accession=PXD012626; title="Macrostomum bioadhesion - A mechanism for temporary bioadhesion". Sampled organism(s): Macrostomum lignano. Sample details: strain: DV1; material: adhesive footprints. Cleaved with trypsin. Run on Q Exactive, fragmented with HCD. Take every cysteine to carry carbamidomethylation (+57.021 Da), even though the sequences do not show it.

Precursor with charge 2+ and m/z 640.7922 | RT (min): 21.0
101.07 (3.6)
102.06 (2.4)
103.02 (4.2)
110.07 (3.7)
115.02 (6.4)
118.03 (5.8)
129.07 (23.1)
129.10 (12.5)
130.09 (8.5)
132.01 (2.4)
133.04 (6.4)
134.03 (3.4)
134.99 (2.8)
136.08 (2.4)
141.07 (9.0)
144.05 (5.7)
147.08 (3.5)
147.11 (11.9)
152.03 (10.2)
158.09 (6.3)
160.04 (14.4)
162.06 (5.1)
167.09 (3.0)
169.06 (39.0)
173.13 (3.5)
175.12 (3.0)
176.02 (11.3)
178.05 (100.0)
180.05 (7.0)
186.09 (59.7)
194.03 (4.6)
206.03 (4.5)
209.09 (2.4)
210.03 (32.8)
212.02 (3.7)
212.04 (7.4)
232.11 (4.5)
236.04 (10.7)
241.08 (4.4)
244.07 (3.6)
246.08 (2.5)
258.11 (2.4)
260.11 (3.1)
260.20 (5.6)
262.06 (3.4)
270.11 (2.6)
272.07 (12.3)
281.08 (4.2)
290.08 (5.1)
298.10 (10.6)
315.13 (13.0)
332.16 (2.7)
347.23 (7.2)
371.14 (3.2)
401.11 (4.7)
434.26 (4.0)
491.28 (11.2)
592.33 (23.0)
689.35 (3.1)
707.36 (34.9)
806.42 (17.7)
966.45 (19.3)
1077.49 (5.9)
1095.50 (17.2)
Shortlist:
- GQECVDTGSSIK: 0.99
Chemical formula: C50H85N15O22S; Calculated mass: 1279.5714 Da; Error: -1.2 ppm; Cleavages seen: 10 of 11; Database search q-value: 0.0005; Observed mass: 1279.570 Da; Order not fixed by the main ion series: G1-Q2
Fragment ions: 101.07 [Q immonium], 102.06 [E immonium], 129.10 [y1-H2O], 130.09 [y1-NH3], 133.04 [C(cam) immonium], 147.11 [y1], 158.09 [a2], 169.06 [b2-NH3], 186.09 [b2], 232.11 [int. CV-CO], 258.11 [int. QE], 260.11 [int. CV], 260.20 [y2], 272.07 [int. EC-H2O], 290.08 [int. EC], 298.10 [b3-NH3], 315.13 [b3], 347.23 [y3], 434.26 [y4], 491.28 [y5], 592.33 [y6], 689.35 [y7-H2O], 707.36 [y7], 806.42 [y8], 966.45 [y9], 1077.49 [y10-H2O], 1095.50 [y10]